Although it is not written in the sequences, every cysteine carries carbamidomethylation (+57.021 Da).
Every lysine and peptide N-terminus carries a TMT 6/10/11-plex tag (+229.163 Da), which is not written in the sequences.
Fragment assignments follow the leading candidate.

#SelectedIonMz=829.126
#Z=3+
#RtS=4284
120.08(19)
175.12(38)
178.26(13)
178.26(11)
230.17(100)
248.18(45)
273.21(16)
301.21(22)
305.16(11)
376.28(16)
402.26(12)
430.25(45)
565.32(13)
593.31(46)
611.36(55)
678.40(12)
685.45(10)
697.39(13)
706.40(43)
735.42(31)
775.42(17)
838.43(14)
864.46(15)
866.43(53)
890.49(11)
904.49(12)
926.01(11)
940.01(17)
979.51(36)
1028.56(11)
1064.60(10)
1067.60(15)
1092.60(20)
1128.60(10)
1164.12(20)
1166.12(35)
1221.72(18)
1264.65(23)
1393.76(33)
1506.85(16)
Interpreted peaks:
175.12  y1
678.40  y6
735.42  y7
864.46  y8
1221.72  y9
611.36  y9++
1393.76  y11
697.39  y11++
1506.85  y12
890.49  y14++
1028.56  y16++
301.21  b1
430.25  b2
593.31  b3
706.40  b4
866.43  b5
979.51  b6
1092.60  b7
1264.65  b9
904.49  b12++
940.01  b13++
305.16  y2-NH3
273.21  a1
402.26  a2
565.32  a3
838.43  a5
1064.60  a7
120.08  Imm-F
230.17  cleaved tag
Best match: AEYLCLIGDKEGALTAFR
Estimated confidence: almost certain
Modified residues: only the fixed ones
Elemental formula: C106[13C]8H183N25[15N]2O32S
Explained intensity: 79%
Backbone bonds with an ion: 13 of 17
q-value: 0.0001
Protein match: 26S proteasome non-ATPase regulatory subunit 6 (Psmd6, G3HIS0)
Observed mass: 2484.356 Da

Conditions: Species sampled: Cricetulus griseus. Sample details: tmt channels: CHO-K1-IgG cells, CHL-YN-IgG cells, lung tissue (triplicates); fraction: 24. Cleavage enzyme: trypsin. Spectra were recorded on Orbitrap Fusion Lumos using HCD fragmentation.